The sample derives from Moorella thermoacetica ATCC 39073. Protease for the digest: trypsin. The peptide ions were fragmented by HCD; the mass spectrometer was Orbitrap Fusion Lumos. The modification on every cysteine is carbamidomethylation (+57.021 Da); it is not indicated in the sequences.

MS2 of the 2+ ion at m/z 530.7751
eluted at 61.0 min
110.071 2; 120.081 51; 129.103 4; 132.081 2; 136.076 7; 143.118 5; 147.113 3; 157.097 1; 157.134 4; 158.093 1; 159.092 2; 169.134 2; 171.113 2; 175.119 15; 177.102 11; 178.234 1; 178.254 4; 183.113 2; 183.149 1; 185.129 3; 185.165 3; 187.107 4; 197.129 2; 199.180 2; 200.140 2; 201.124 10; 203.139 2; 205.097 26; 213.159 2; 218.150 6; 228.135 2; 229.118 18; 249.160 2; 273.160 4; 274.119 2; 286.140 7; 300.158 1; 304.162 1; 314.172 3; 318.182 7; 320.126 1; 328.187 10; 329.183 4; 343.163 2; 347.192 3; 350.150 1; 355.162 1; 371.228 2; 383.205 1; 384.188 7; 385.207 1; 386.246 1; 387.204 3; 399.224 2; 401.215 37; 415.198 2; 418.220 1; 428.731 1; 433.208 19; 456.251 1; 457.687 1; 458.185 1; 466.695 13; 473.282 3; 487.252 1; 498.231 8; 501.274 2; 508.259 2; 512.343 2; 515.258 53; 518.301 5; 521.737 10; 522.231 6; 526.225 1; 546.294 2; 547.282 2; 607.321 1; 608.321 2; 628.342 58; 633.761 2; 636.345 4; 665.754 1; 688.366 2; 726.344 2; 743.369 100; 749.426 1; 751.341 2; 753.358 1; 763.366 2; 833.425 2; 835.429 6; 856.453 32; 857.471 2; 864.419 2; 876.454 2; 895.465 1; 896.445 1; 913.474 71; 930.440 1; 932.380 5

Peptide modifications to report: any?
Negative.

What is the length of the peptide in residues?
Peptide length = 9 residues.

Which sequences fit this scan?
FGLDINPER (confident, 99%)

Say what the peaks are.
m/z 175.119: y1+
m/z 304.162: y2+
m/z 401.215: y3+
m/z 515.258: y4+
m/z 628.342: y5+
m/z 743.369: y6+
m/z 856.453: y7+
m/z 428.731: y7++
m/z 913.474: y8+
m/z 205.097: b2+
m/z 318.182: b3+
m/z 433.208: b4+
m/z 546.294: b5+
m/z 158.093: y1-NH3+
m/z 383.205: y3-H2O+
m/z 384.188: y3-NH3+
m/z 498.231: y4-NH3+
m/z 726.344: y6-NH3+
m/z 895.465: y8-H2O+
m/z 896.445: y8-NH3+
m/z 415.198: b4-H2O+
m/z 177.102: a2+
m/z 518.301: a5+
m/z 143.118: int GL-CO
m/z 171.113: int GL
m/z 200.140: int IN-CO
m/z 201.124: int LD-CO
m/z 228.135: int IN
m/z 229.118: int LD
m/z 286.140: int GLD
m/z 343.163: int DIN
m/z 399.224: int GLDI
m/z 120.081: F immonium

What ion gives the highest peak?
The peak at m/z 743.369 is assigned to y6+, which represents the last 6 residues (DINPER), charge 1+.

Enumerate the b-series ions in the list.
b2, b3, b4 and b5.

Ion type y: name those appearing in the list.
y1, y2, y3, y4, y5, y6, y7 and y8.

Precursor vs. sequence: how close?
The mass error is +0.7 ppm, as the calculated m/z is 530.7747.